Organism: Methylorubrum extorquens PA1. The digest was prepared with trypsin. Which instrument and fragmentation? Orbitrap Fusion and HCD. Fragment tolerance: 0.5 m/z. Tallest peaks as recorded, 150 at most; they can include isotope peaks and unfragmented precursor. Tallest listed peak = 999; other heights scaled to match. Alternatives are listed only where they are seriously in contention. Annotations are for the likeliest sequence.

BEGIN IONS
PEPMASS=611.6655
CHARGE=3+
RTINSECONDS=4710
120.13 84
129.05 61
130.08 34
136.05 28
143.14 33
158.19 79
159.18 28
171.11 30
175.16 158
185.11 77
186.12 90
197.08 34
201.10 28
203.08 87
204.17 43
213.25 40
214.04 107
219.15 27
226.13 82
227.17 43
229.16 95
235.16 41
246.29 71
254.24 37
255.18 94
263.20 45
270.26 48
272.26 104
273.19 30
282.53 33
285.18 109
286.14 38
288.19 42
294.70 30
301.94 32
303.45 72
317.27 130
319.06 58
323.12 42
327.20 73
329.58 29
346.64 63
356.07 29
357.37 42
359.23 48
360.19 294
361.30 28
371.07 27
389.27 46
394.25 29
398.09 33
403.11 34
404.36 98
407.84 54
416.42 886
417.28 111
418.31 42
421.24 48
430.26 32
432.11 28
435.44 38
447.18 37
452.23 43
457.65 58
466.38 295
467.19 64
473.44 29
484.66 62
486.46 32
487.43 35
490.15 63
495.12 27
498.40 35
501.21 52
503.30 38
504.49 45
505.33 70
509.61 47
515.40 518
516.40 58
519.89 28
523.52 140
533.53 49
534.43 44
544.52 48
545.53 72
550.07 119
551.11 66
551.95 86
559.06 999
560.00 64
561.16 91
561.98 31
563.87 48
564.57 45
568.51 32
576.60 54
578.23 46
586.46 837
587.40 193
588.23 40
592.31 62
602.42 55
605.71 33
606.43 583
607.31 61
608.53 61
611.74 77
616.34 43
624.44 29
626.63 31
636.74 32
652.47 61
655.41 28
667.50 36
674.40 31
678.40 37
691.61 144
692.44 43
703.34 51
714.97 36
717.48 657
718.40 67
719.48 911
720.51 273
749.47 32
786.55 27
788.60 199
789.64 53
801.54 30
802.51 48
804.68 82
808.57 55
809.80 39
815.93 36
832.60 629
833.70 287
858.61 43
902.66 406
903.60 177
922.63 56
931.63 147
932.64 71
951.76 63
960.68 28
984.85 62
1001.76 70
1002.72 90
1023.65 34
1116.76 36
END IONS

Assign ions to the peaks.
175.16: y1+ | 229.16: y2-NH3+ | 246.29: y2+ | 360.19: b6++ | 416.42: y4+ | 466.38: b8++ | 515.40: y5+ | 516.40: y5+ isotope | 523.52: b9++ | 550.07: b10-H2O++ | 559.06: b10++ | 586.46: y6+ | 587.40: y6+ isotope | 606.43: b5+ | 607.31: b5+ isotope | 717.48: y7+ | 718.40: y7+ isotope | 719.48: b6+ | 720.51: b6+ isotope | 788.60: y8+ | 789.64: y8+ isotope | 832.60: b7+ | 833.70: b7+ isotope | 902.66: y9+ | 903.60: y9+ isotope | 931.63: b8+ | 932.64: b8+ isotope | 1001.76: y10+ | 1116.76: b10+

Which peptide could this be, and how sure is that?
RYDGNILVNAMAVGLAR
How sure: 99%

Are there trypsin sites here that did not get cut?
The enzyme failed to cut after R1, giving a count of 1.

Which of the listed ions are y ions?
y1, y2, y4, y5, y6, y7, y8, y9 and y10.

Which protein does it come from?
Phosphoribosylformylglycinamidine synthase subunit PurL (purL, A0AAX3WEU2), residues 174 to 190.